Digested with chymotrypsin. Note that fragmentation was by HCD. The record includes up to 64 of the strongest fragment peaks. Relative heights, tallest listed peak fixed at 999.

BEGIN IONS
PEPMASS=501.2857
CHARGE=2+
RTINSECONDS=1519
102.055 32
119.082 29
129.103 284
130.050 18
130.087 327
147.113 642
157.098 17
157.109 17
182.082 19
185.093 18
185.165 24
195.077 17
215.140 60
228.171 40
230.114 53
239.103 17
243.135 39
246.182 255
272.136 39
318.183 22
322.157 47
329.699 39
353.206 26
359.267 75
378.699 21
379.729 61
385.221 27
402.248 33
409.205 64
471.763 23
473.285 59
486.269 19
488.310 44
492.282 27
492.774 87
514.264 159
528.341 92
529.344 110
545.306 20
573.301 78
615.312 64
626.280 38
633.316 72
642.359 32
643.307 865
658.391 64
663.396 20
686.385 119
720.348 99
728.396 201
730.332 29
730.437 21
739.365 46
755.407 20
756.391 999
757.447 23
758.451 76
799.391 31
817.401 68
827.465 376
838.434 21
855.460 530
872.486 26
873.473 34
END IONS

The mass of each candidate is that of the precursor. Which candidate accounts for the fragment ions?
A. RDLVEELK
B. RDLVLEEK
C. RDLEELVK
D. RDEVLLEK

Option C: RDLEELVK. In terms of matched b and y ions, the counts are 5 for A, 5 for B, 13 for C and 4 for D.

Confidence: 99%
Interpreted peaks: {"756.391": "b6", "643.307": "b5", "147.113": "y1", "855.460": "b7", "827.465": "a7", "130.087": "y1-17", "129.103": "y1-18", "246.182": "y2", "728.396": "a6", "514.264": "b4", "492.774": "prec-17^2", "359.267": "y3", "615.312": "a5", "215.140": "int LE-28", "322.157": "b5^2", "739.365": "b6-17", "488.310": "y4", "228.171": "y2-18", "243.135": "int LE", "272.136": "b2", "626.280": "b5-17", "102.055": "Imm-E", "385.221": "b3", "492.282": "prec-18^2", "730.437": "y6", "838.434": "b7-17", "378.699": "b6^2", "486.269": "a4"}